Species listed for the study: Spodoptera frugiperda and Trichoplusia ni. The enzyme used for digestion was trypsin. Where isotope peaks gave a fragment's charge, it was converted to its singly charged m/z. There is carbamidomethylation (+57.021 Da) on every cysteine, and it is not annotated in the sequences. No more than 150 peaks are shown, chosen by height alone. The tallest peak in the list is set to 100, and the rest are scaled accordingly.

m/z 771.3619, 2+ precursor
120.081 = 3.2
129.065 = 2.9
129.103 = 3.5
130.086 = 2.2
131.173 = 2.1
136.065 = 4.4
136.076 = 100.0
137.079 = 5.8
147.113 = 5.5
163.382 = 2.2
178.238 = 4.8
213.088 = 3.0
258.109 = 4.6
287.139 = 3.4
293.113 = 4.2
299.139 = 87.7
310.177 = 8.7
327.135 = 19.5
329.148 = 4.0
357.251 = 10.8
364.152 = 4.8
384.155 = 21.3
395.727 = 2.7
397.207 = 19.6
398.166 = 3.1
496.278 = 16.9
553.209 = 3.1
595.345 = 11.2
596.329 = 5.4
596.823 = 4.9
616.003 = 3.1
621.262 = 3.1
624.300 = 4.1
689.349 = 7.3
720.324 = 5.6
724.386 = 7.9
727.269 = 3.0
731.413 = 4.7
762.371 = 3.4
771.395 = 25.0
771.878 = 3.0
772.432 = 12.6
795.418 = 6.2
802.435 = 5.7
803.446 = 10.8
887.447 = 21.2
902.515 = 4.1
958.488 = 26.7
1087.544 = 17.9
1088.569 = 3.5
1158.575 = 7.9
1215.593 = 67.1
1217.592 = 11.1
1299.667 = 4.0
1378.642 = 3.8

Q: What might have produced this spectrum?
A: YYGAEAYEVVSYK (almost certain, 99%)

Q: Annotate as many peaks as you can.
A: 129.065 (internal-GA) | 129.103 (y1-H2O) | 130.086 (y1-NH3) | 136.076 (Imm-Y) | 137.079 (Imm-Y 13C) | 147.113 (y1) | 258.109 (internal-GAE) | 293.113 (internal-YE) | 299.139 (a2) | 310.177 (y2) | 327.135 (b2) | 329.148 (internal-GAEA) | 364.152 (internal-EAY) | 384.155 (b3) | 397.207 (y3) | 496.278 (y4) | 595.345 (y5) | 724.386 (y6) | 887.447 (y7) | 958.488 (y8) | 1087.544 (y9) | 1158.575 (y10) | 1215.593 (y11) | 1378.642 (y12)

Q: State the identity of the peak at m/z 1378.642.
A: mz=1378.642; ion=y12; description=the last 12 residues (YGAEAYEVVSYK), charge 1+